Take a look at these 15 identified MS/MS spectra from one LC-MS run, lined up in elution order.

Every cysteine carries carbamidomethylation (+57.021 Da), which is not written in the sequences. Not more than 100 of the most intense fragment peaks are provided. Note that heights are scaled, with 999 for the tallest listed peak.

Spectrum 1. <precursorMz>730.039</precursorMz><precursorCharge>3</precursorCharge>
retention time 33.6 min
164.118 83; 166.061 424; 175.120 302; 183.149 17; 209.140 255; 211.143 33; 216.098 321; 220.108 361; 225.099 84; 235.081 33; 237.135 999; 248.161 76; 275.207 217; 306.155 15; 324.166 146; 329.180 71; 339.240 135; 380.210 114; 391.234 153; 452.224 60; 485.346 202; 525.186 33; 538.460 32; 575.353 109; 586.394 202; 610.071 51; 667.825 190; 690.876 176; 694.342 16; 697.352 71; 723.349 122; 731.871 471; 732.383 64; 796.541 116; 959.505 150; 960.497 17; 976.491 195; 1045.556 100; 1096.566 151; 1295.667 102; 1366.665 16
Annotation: 275.207 -> y2 +KK | 485.346 -> y4 +PL | 586.394 -> y5 +T | 959.505 -> y8 +EED | 1096.566 -> y9 +H | 1295.667 -> y11 +AQ | 976.491 -> y17^2 | 237.135 -> b2 +VH | 324.166 -> b3 +S | 452.224 -> b4 +Q | 306.155 -> b3-H2O | 209.140 -> a2 | 183.149 -> internal PL-CO | 211.143 -> internal PL | 216.098 -> internal SQ | 225.099 -> internal HS | 329.180 -> internal SQI | 339.240 -> internal PLK
Peptide: VHSQIQEAAQHEEDTPLKK (confident)
Elemental formula: C93H150N28O33
Measured neutral mass: 2187.095 Da

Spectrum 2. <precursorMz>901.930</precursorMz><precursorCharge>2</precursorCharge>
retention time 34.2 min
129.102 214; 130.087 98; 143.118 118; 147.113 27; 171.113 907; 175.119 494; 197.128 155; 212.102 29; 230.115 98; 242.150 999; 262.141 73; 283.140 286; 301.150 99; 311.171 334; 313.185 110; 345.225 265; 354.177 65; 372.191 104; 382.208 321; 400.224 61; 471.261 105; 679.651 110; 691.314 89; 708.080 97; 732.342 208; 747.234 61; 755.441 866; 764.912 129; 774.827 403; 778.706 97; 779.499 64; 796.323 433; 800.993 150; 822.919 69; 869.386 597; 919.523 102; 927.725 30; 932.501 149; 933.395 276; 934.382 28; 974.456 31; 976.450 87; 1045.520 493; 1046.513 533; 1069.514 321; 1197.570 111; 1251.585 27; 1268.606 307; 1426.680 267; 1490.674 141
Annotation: 147.113 -> y1 +K | 262.141 -> y2 +D | 796.323 -> y6 | 933.395 -> y7 +H | 1490.674 -> y13 | 171.113 -> b2 +VA | 242.150 -> b3 +A | 313.185 -> b4 +A | 400.224 -> b5 +S | 471.261 -> b6 +A | 129.102 -> y1-H2O | 130.087 -> y1-NH3 | 1069.514 -> y9-CH4SO | 1197.570 -> y10-CH4SO | 1268.606 -> y11-CH4SO | 1426.680 -> y13-CH4SO | 382.208 -> b5-H2O | 143.118 -> a2 | 212.102 -> internal AAS-H2O | 230.115 -> internal AAS | 301.150 -> internal AAAS
Peptide: VAAASAAQSLHCQM[Oxidation]VDK (confident)
Elemental formula: C73H123N23O26S2
Measured neutral mass: 1801.845 Da

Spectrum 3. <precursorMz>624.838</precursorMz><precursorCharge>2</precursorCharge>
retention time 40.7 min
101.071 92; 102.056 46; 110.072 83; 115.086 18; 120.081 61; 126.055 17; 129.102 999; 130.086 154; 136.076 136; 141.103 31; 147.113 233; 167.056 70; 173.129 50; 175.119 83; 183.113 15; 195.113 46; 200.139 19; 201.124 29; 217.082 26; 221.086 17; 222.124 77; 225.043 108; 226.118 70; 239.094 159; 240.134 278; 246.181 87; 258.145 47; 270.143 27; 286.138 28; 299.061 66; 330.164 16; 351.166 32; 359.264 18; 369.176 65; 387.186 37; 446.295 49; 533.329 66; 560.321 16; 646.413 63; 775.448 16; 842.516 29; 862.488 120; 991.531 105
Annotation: 147.113 -> y1 +K | 246.181 -> y2 +V | 359.264 -> y3 +L | 446.295 -> y4 +S | 533.329 -> y5 +S | 646.413 -> y6 +L | 775.448 -> y7 +E | 862.488 -> y8 +S | 991.531 -> y9 +E | 560.321 -> y10^2 +K | 258.145 -> b2 +EK | 387.186 -> b3 +E | 129.102 -> y1-H2O | 130.086 -> y1-NH3 | 240.134 -> b2-H2O | 369.176 -> b3-H2O | 102.056 -> a1 | 330.164 -> internal SEL
Peptide: EKESELSSLVK (confident)
Elemental formula: C53H93N13O21
Measured neutral mass: 1247.661 Da

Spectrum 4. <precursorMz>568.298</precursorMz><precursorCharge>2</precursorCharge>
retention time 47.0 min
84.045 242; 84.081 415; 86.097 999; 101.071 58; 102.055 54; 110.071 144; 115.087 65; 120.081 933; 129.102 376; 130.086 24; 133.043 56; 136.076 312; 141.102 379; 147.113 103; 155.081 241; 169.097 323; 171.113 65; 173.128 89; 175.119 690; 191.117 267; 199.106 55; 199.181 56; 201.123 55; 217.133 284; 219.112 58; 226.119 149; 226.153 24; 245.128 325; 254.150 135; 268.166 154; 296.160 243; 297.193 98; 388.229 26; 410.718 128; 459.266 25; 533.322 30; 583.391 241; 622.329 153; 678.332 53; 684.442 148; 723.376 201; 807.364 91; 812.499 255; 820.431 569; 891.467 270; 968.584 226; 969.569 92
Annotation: 175.119 -> y1 +R | 388.229 -> y3 +VN | 459.266 -> y4 +A | 622.329 -> y5 +Y | 723.376 -> y6 +T | 820.431 -> y7 +P | 410.718 -> y7^2 | 891.467 -> y8 +A | 245.128 -> b2 +FP | 217.133 -> a2 | 120.081 -> Imm-F | 136.076 -> Imm-Y
Peptide: FPAPTYAVNR (confident)
Elemental formula: C53H78N14O14
Measured neutral mass: 1134.581 Da

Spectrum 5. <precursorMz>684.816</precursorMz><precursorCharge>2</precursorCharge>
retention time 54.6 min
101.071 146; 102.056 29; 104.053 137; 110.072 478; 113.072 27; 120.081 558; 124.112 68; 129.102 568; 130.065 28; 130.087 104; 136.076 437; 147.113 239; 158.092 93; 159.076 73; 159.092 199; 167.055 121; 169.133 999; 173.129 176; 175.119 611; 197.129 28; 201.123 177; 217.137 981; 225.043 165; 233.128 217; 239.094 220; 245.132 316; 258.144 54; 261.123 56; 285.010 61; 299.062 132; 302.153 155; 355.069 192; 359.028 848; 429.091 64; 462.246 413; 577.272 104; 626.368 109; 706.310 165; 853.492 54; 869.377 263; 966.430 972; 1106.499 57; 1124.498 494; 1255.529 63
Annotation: 175.119 -> y1 +R | 462.246 -> y3 +TW | 577.272 -> y4 +D | 706.310 -> y5 +E | 869.377 -> y6 +Y | 966.430 -> y7 +P | 1124.498 -> y9 +GT | 1255.529 -> y10 +M | 245.132 -> b2 +IM | 302.153 -> b3 +G | 158.092 -> y1-NH3 | 1106.499 -> y9-H2O | 217.137 -> a2 | 159.076 -> internal GT | 233.128 -> internal PY-CO | 261.123 -> internal PY | 102.056 -> Imm-E | 104.053 -> Imm-M | 136.076 -> Imm-Y | 159.092 -> Imm-W
Peptide: IMGTPYEDTWR (confident)
Elemental formula: C61H89N15O19S
Measured neutral mass: 1367.617 Da

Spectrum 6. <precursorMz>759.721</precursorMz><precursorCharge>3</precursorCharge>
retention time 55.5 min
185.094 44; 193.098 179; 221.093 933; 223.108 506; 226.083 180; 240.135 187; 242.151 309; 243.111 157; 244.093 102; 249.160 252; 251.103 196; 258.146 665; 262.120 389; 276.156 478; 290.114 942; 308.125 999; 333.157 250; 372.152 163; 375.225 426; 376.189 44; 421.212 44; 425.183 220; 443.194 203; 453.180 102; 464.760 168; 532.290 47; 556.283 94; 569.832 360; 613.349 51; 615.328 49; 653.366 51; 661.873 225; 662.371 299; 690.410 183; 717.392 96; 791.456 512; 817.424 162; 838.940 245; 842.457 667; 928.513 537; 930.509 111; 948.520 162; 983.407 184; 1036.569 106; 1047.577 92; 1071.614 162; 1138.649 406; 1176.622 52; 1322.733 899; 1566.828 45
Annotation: 276.156 -> y2 +EK | 375.225 -> y3 +V | 690.410 -> y6 +TTI | 791.456 -> y7 +T | 928.513 -> y8 +H | 464.760 -> y8^2 | 1138.649 -> y10 +PL | 569.832 -> y10^2 | 613.349 -> y11^2 +S | 1322.733 -> y12 +P | 661.873 -> y12^2 | 221.093 -> b2 +YG | 308.125 -> b3 +S | 258.146 -> y2-H2O | 653.366 -> y12-NH3^2 | 717.392 -> y13-H2O^2 | 838.940 -> y15-NH3^2 | 290.114 -> b3-H2O | 453.180 -> b4-H2O | 193.098 -> a2 | 185.094 -> internal PS | 223.108 -> internal SY-CO | 226.083 -> internal NE-H2O | 242.151 -> internal LQ | 243.111 -> internal QN | 244.093 -> internal NE | 251.103 -> internal SY | 372.152 -> internal QNE | 421.212 -> internal GSYL | 532.290 -> internal PSPLH | 662.371 -> y12^2+i
Peptide: YGSYLQNEPSPLHTTTIVEK (confident)
Elemental formula: C102H157N25O34
Measured neutral mass: 2276.141 Da

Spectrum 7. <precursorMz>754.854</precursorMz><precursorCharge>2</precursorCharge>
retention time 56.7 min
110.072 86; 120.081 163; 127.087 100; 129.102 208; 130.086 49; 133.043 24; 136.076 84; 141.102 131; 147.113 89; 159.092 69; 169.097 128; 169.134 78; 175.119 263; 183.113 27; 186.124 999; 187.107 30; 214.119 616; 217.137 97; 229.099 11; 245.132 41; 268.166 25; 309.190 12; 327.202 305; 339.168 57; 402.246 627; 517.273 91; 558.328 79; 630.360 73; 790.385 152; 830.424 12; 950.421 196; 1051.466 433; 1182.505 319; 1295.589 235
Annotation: 175.119 -> y1 +R | 402.246 -> y4 +GAV | 517.273 -> y5 +D | 630.360 -> y6 +L | 790.385 -> y7 +C | 950.421 -> y8 +C | 1051.466 -> y9 +T | 1182.505 -> y10 +M | 1295.589 -> y11 +L | 214.119 -> b2 +NV | 327.202 -> b3 +L | 309.190 -> b3-H2O | 186.124 -> a2 | 217.137 -> internal LM-CO | 245.132 -> internal LM | 133.043 -> Imm-C(cam)
Peptide: NVLMTCCLDGAVR (confident)
Elemental formula: C60H105N19O20S3
Measured neutral mass: 1507.693 Da

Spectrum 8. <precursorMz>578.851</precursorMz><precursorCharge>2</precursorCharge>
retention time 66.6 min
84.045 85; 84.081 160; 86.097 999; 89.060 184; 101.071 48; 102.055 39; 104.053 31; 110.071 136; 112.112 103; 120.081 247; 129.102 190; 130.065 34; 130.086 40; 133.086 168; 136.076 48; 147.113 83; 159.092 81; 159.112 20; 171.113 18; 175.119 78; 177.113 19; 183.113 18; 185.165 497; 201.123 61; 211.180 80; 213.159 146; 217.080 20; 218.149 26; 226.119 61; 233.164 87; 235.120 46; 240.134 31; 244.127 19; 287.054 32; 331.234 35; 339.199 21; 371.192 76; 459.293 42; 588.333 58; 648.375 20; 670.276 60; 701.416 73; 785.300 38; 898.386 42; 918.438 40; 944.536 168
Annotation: 147.113 -> y1 +K | 218.149 -> y2 +A | 331.234 -> y3 +L | 459.293 -> y4 +Q | 588.333 -> y5 +E | 701.416 -> y6 +L | 944.536 -> y9 +GSV | 213.159 -> b2 +VL | 129.102 -> y1-H2O | 130.086 -> y1-NH3 | 201.123 -> y2-NH3 | 339.199 -> b4-H2O | 185.165 -> a2 | 171.113 -> internal LG | 226.119 -> internal GSV-H2O | 244.127 -> internal GSV | 371.192 -> internal LEQ | 84.045 -> Imm-E-H2O | 84.081 -> Imm-K-NH3 | 86.097 -> Imm-L/I | 101.071 -> Imm-Q | 102.055 -> Imm-E
Peptide: VLGSVLEQLAK (confident)
Elemental formula: C52H93N13O16
Measured neutral mass: 1155.687 Da

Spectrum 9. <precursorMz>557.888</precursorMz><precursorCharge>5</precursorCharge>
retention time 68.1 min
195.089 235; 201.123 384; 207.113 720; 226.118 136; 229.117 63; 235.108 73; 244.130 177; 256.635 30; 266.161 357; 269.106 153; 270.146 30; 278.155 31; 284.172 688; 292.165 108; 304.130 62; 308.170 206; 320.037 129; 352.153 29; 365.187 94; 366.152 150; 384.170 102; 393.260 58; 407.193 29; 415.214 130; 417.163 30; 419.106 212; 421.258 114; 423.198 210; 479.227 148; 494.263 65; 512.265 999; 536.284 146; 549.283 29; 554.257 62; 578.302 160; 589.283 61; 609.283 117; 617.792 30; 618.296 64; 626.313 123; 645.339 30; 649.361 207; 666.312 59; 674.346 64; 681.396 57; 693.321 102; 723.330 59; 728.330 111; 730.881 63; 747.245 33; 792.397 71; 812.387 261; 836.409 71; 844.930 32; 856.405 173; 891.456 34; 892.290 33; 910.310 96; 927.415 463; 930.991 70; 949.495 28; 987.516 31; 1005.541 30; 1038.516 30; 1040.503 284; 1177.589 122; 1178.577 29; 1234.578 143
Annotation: 284.172 -> y2 +HK | 415.214 -> y3 +M | 512.265 -> y4 +P | 256.635 -> y4^2 | 626.313 -> y5 +N | 812.387 -> y6 +W | 927.415 -> y7 +D | 1040.503 -> y8 +L | 589.283 -> y9^2 +H | 1234.578 -> y10 +G | 617.792 -> y10^2 | 674.346 -> y11^2 +L | 730.881 -> y12^2 +L | 844.930 -> y14^2 +EV | 891.456 -> y22^3 | 201.123 -> b2 +LS | 549.283 -> b9^2 | 987.516 -> b17^2 | 266.161 -> y2-H2O | 609.283 -> y5-NH3 | 836.409 -> y14-NH3^2 | 270.146 -> b3-H2O | 1177.589 -> b20-NH3^2 | 195.089 -> internal GH | 207.113 -> internal SF-CO | 229.117 -> internal EV | 235.108 -> internal SF | 244.130 -> internal DK | 269.106 -> internal MH | 292.165 -> internal KY | 308.170 -> internal LGH | 407.193 -> internal DKY | 421.258 -> internal LLGH | 423.198 -> internal GHLD | 554.257 -> internal FDKY
Peptide: LSSFDKYKQEVLLGHLDWNPMHK (confident)
Elemental formula: C128H193N33O35S
Measured neutral mass: 2784.404 Da

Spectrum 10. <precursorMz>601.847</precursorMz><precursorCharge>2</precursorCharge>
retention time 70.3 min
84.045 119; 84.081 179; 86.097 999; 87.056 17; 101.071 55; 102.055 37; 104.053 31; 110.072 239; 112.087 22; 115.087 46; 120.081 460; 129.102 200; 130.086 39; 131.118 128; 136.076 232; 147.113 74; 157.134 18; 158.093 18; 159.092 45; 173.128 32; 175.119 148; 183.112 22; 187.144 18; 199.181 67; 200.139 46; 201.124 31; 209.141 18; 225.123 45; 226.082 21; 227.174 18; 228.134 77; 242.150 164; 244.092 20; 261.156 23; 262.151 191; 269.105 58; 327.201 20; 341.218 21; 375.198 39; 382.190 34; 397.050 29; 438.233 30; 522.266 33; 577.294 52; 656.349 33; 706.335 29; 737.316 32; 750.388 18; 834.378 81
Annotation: 147.113 -> y1 +K | 261.156 -> y2 +N | 375.198 -> y3 +N | 522.266 -> y4 +F | 242.150 -> b2 +LQ | 341.218 -> b3 +V | 129.102 -> y1-H2O | 130.086 -> y1-NH3 | 225.123 -> b2-NH3 | 200.139 -> internal QV-CO | 228.134 -> internal QV | 327.201 -> internal VLN | 84.045 -> Imm-Q-NH3 | 84.081 -> Imm-K-NH3 | 86.097 -> Imm-L/I | 87.056 -> Imm-N | 101.071 -> Imm-Q | 120.081 -> Imm-F
Peptide: LQVLNLFNNK (confident)
Elemental formula: C55H91N15O15
Measured neutral mass: 1201.679 Da

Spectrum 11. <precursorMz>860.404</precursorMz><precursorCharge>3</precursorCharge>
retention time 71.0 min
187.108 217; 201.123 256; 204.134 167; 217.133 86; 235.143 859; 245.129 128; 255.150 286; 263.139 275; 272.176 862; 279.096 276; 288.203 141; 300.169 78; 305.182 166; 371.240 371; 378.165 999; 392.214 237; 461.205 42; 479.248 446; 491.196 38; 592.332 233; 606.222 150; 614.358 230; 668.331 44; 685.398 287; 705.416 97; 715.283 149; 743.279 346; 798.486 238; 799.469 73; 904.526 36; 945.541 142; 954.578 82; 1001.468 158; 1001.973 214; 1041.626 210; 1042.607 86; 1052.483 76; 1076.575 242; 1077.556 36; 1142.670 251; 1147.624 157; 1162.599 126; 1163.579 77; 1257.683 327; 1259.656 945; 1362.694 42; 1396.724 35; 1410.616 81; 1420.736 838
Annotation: 204.134 -> y2 +GK | 305.182 -> y3 +T | 392.214 -> y4 +S | 479.248 -> y5 +S | 592.332 -> y6 +L | 705.416 -> y7 +L | 1162.599 -> y12 | 1259.656 -> y13 +P | 1396.724 -> y14 +H | 1001.468 -> y19^2 | 263.139 -> b2 +VY | 378.165 -> b3 +D | 187.108 -> y2-NH3 | 245.129 -> b2-H2O | 235.143 -> a2 | 201.123 -> internal VT | 279.096 -> internal YD | 491.196 -> internal PFMD | 606.222 -> internal PFMDD | 743.279 -> internal PFMDDH | 1001.973 -> y19^2+i
Peptide: VYDVTPFMDDHPGGDEVLLSSTGK (confident)
Elemental formula: C113H171N27O40S
Taxon: Arabidopsis thaliana
Measured neutral mass: 2578.190 Da

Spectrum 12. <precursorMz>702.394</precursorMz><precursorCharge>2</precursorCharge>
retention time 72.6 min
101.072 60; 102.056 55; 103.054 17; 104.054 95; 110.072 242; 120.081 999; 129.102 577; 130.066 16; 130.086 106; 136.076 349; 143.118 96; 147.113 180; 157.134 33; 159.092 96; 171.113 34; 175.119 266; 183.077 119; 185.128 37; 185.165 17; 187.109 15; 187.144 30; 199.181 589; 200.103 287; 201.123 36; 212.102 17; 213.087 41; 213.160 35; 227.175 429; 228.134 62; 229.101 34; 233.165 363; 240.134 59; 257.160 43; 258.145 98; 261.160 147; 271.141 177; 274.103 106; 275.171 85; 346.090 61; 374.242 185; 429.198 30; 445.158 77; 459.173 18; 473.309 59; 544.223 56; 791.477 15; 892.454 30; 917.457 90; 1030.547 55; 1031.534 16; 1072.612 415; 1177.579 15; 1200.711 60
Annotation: 147.113 -> y1 +K | 275.171 -> y2 +Q | 473.309 -> y4 +VV | 917.457 -> y8 | 227.175 -> b2 +IL | 374.242 -> b3 +F | 1030.547 -> b9 | 129.102 -> y1-H2O | 130.086 -> y1-NH3 | 257.160 -> y2-H2O | 258.145 -> y2-NH3 | 199.181 -> a2 | 346.090 -> internal DDD | 429.198 -> internal DDVV | 445.158 -> internal DDDV | 459.173 -> internal LDDD | 101.072 -> Imm-Q | 120.081 -> Imm-F
Peptide: ILFLDDDVVVQK (confident)
Elemental formula: C65H106N14O20
Measured neutral mass: 1402.773 Da

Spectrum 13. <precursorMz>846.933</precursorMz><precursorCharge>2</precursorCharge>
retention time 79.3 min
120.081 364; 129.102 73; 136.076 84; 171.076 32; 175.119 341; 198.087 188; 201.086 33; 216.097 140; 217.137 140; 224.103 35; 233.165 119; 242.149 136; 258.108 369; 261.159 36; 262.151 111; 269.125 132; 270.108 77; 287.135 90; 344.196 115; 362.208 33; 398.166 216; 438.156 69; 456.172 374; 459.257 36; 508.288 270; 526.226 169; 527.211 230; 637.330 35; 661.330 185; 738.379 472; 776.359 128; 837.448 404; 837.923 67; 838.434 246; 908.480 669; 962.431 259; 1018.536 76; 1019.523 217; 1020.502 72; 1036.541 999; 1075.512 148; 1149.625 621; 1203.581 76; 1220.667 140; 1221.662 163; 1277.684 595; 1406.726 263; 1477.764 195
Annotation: 175.119 -> y1 +R | 262.151 -> y2 +S | 508.288 -> y4 +FV | 637.330 -> y5 +E | 738.379 -> y6 +T | 837.448 -> y7 +V | 908.480 -> y8 +A | 1036.541 -> y9 +Q | 1149.625 -> y10 +I | 1220.667 -> y11 +A | 1277.684 -> y12 +G | 1406.726 -> y13 +E | 1477.764 -> y14 +A | 216.097 -> b2 +QS | 287.135 -> b3 +A | 344.196 -> y3-NH3 | 1018.536 -> y9-H2O | 1019.523 -> y9-NH3 | 198.087 -> b2-H2O | 269.125 -> b3-H2O | 270.108 -> b3-NH3 | 398.166 -> b4-H2O | 456.172 -> b5-NH3 | 526.226 -> b6-H2O | 527.211 -> b6-NH3 | 837.923 -> p-H2O^2 | 201.086 -> internal AE | 242.149 -> internal IQ | 258.108 -> internal AEG | 120.081 -> Imm-F | 1221.662 -> y11+i
Peptide: QSAEGAIQAVTEFVSR (confident)
Elemental formula: C72H117N21O26
Measured neutral mass: 1691.851 Da

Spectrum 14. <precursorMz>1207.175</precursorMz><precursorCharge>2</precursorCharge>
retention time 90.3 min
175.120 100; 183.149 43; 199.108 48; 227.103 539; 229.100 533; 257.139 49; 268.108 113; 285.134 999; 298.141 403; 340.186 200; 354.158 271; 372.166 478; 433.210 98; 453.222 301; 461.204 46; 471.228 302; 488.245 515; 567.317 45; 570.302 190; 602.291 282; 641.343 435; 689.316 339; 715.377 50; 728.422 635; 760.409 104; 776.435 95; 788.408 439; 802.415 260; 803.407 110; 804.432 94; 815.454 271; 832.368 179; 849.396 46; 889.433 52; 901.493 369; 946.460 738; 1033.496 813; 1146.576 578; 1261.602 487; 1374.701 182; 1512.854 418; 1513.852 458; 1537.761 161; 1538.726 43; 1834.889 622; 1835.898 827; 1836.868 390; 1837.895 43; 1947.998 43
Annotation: 728.422 -> y6 | 815.454 -> y7 +S | 1512.854 -> y14 | 285.134 -> b2 +FH | 372.166 -> b3 +S | 471.228 -> b4 +V | 570.302 -> b5 +V | 641.343 -> b6 +A | 788.408 -> b7 +F | 901.493 -> b8 +L | 354.158 -> b3-H2O | 453.222 -> b4-H2O | 257.139 -> a2 | 760.409 -> a7 | 340.186 -> internal PEI | 1513.852 -> y14+i
Peptide: FHSVVAFLPTVSTVLSPEIIEK (probable)
Elemental formula: C114H181N25O32
Measured neutral mass: 2412.335 Da

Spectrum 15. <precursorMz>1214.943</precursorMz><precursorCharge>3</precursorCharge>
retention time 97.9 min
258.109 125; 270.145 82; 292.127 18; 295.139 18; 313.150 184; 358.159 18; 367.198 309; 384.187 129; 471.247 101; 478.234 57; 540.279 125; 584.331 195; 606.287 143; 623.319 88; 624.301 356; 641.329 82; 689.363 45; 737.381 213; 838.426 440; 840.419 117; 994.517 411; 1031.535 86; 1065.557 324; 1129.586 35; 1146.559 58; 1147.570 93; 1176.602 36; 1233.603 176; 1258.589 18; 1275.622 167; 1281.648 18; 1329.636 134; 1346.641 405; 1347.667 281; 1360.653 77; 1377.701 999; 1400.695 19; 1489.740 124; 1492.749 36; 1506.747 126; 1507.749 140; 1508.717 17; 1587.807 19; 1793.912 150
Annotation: 367.198 -> y3 +YGK | 624.301 -> y5 +EQ | 737.381 -> y6 +I | 838.426 -> y7 +T | 994.517 -> y9 +GV | 1065.557 -> y10 +A | 1377.701 -> y13 +PSQ | 689.363 -> y13^2 | 1506.747 -> y14 +E | 1793.912 -> y17 +SSL | 584.331 -> b5 | 1031.535 -> b9 | 1146.559 -> b10 +D | 1275.622 -> b11 +E | 1346.641 -> b12 +A | 1587.807 -> b14 +LQ | 478.234 -> y4-NH3 | 606.287 -> y5-H2O | 1176.602 -> y11-NH3 | 1360.653 -> y13-NH3 | 1489.740 -> y14-NH3 | 1258.589 -> b11-NH3 | 1329.636 -> b12-NH3 | 258.109 -> internal EQ | 292.127 -> internal QY | 295.139 -> internal PSQ-H2O | 313.150 -> internal PSQ | 358.159 -> internal LED | 384.187 -> internal PSQA | 471.247 -> internal LLED | 540.279 -> internal PSQAGV | 1507.749 -> y14+i
Peptide: ILLEDLGNYDEALQYVSSLEPSQAGVTIEQYGK (probable)
Elemental formula: C162H252N38O57
Measured neutral mass: 3641.807 Da

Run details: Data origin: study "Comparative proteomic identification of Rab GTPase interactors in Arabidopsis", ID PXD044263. The sample analysed here came from Arabidopsis thaliana. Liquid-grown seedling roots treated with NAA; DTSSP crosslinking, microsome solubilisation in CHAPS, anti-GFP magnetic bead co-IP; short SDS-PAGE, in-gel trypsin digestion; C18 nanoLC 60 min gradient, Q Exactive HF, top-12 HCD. Sample details: strain: Col-0; material: roots; treatment: naphthyl acetic acid; dose: 5 µM; time: 3 days after treatment (17 days growth); medium: 0.3x Murashige and Skoog, 1% sucrose, liquid; extract: anti-GFP co-immunoprecipitation of crosslinked microsomes. The digest was prepared with trypsin.